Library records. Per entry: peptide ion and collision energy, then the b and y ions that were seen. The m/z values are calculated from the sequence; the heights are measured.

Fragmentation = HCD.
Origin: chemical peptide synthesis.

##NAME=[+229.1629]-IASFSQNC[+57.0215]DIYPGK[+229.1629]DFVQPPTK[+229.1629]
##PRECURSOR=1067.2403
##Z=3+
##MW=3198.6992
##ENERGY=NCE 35
        mz        int      label
--------------------------------
   336.218          1       y4++
   343.254         22         b1
   376.276         19         y1
   414.291         17         b2
   477.323          4         y2
   501.323         16         b3
   574.376         23         y3
   648.392         13         b4
   671.429        100         y4
   735.424         10         b5
   759.458          2       y9++
   799.488          6         y5
   836.495         16      y11++
   863.482         10         b6
   898.556          2         y6
   918.027          5      y12++
   974.569          4      y13++
   977.525          7         b7
  1020.535          2      b14++
  1045.624          7         y7
  1078.048          8      b15++
  1151.583          3      b16++
  1160.651          3         y8
  1201.117          2      b17++
  1252.583         29         b9
  1265.146          3      b18++
  1365.667          9        b10
  1528.730          8        b11
  1671.983          4        y11
//

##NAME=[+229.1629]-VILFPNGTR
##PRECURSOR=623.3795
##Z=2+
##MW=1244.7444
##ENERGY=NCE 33
        mz        int      label
--------------------------------
   175.119         37         y1
   329.239        100         b1
   333.188          6         y3
   442.323         50         b2
   447.231          2         y4
   544.284         27         y5
   555.407         59         b3
   691.352         27         y6
   702.475         74         b4
   804.436         34         y7
   913.571         10         b6
   917.520         62         y8
   970.592          5         b7
  1071.640          7         b8
//

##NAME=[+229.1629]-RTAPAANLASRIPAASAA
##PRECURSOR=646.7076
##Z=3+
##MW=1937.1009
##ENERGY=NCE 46
        mz        int      label
--------------------------------
   161.092         41         y2
   193.639          7       b1++
   244.163          8       b2++
   248.124          5         y3
   279.682         10       b3++
   328.208         33       b4++
   363.727         43       b5++
   386.271         20         b1
   399.245         31       b6++
   422.238          4       y9++
   456.267        100       b7++
   487.251          9         y6
   487.319          4         b2
   512.809         41       b8++
   548.327         37       b9++
   558.356         11         b3
   591.843         15      b10++
   669.894         36      b11++
   726.446         32         b5
   756.436          4         y8
   774.962          7      b13++
   797.483         28         b6
   810.481         22      b14++
   843.468         23         y9
   845.999          9      b15++
   889.515          7      b16++
   911.526         37         b7
   914.505         30        y10
  1027.589         11        y11
  1141.632          7        y12
//

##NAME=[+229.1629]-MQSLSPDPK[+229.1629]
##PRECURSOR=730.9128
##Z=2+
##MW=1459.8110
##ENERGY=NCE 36
        mz        int      label
--------------------------------
   361.211         11         b1
   376.276          6         y1
   473.328        100         y2
   489.269         11         b2
   576.301         13         b3
   685.408          6         y4
   689.385         12         b4
   772.440          3         y5
   776.417         15         b5
   885.524          1         y6
   972.556          2         y7
   988.497         32         b7
//

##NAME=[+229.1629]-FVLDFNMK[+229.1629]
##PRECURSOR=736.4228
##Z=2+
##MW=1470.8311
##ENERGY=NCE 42
        mz        int      label
--------------------------------
   376.276         38         y1
   377.239        100         b1
   476.307         56         b2
   507.316         27         y2
   589.391         19         b3
   621.359         16         y3
   704.418         61         b4
   768.428         26         y4
   851.486          9         b5
   883.455         12         y5
   965.529         10         b6
   996.539          9         y6
  1095.607          5         y7
  1096.570          7         b7
//

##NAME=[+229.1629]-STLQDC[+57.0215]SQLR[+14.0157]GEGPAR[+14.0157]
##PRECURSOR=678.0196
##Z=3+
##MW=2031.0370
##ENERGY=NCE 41
        mz        int      label
--------------------------------
   189.135        100         y1
   317.202         23         b1
   357.224         11         y3
   414.246         65         y4
   418.250         40         b2
   442.259          8       y8++
   531.334         46         b3
   543.289         14         y5
   600.310         67         y6
   629.820         50      y11++
   659.393         28         b4
   687.333          7      y12++
   774.419         53         b5
   809.906         14      b12++
   838.417         26      b13++
   858.428         13      y15++
  1021.482          9         b7
//

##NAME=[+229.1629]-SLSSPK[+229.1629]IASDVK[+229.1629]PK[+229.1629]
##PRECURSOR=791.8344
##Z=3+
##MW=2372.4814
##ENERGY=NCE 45
        mz        int      label
--------------------------------
   317.202         44         b1
   376.276         28         y1
   430.286         25         b2
   465.331         12       y4++
   473.328        100         y2
   517.318         33         b3
   529.834         13       b6++
   604.350         25         b4
   621.895          3       b8++
   658.421          2       y8++
   665.411          2       b9++
   722.924         13      b10++
   830.586          8         y3
   885.576          3      y10++
   929.655          9         y4
  1044.682          4         y5
  1058.661         10         b6
  1131.714          5         y6
  1171.745          4         b7
  1202.751          6         y7
  1315.835          3         y8
  1444.841         11        b10
//

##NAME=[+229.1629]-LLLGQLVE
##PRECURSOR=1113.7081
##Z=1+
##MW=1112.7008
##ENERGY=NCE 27
        mz        int      label
--------------------------------
   343.254         22         b1
   456.338         41         b2
   488.271          1         y4
   569.422         58         b3
   626.444         24         b4
   658.377          2         y6
   754.502         64         b5
   771.461          7         y7
   867.586         95         b6
   966.655        100         b7
//

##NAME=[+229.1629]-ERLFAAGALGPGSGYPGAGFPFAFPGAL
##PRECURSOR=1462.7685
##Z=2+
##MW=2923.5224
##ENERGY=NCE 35
        mz        int      label
--------------------------------
   132.102          6         y1
   203.139          9         y2
   260.160          9         y3
   357.213        100         y4
   359.213          6         b1
   504.282         22         y5
   515.314          7         b2
   757.420         22      b14++
   775.466          5         b4
   819.440          5         y8
   838.952         44      b15++
   846.503          7         b5
   887.478          5      b16++
   915.989         14      b17++
   917.541         14         b6
   951.507         24      b18++
   974.562          9         b7
   980.018         56      b19++
  1045.599         19         b8
  1053.552         51      b20++
  1102.078          7      b21++
  1158.683         24         b9
  1175.613         21      b22++
  1211.131         15      b23++
  1215.705         32        b10
  1456.811          7        b13
  1513.832         14        b14
  1676.896         24        b15
//

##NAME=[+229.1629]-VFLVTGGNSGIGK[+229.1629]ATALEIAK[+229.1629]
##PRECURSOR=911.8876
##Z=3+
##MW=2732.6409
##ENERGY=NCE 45
        mz        int      label
--------------------------------
   329.239         91         b1
   376.276         40         y1
   447.313         26         y2
   476.307        100         b2
   560.397         17         y3
   589.391         75         b3
   688.460         31         b4
   689.440         15         y4
   730.466          3      y10++
   789.507         10         b5
   802.524          9         y5
   845.009          5      b13++
   846.529          4         b6
   873.561          9         y6
   903.550          5         b7
   931.051          3      b15++
   974.608          9         y7
  1017.593          7         b8
  1023.602          3      y17++
  1161.646          6        b10
  1274.731          3        b11
  1459.925          2        y10
//

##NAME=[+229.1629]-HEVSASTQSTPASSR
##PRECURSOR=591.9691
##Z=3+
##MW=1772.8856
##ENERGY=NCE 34
        mz        int      label
--------------------------------
   175.119         30         y1
   248.639         12       b2++
   259.140         17       y5++
   262.151          4         y2
   298.174         18       b3++
   309.664          1       y6++
   341.690         38       b4++
   349.183          9         y3
   367.229         24         b1
   377.208         16       b5++
   420.220         13         y4
   420.724         11       b6++
   471.248          2       b7++
   496.272         48         b2
   517.273        100         y5
   535.277          2       b8++
   578.793          2       b9++
   595.340         32         b3
   618.321         22         y6
   682.372         33         b4
   705.353         72         y7
   753.409         34         b5
   833.411         25         y8
   840.441         17         b6
   934.459         12         y9
   941.489          7         b7
  1021.491          7        y10
  1069.548          3         b8
  1092.528          2        y11
  1179.560          3        y12
//

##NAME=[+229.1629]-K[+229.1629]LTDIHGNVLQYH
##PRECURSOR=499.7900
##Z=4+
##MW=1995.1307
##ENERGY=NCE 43
        mz        int      label
--------------------------------
   156.077         32         y1
   294.218          2       b1++
   319.140          6         y2
   350.760          2       b2++
   389.581          5      b6+++
   401.284          3       b3++
   408.589          6      b7+++
   446.603          9      b8+++
   458.797        100       b4++
   515.339         19       b5++
   560.283          1         y4
   583.869          2       b6++
   612.379          2       b7++
   669.401          4       b8++
   916.587          3         b4
//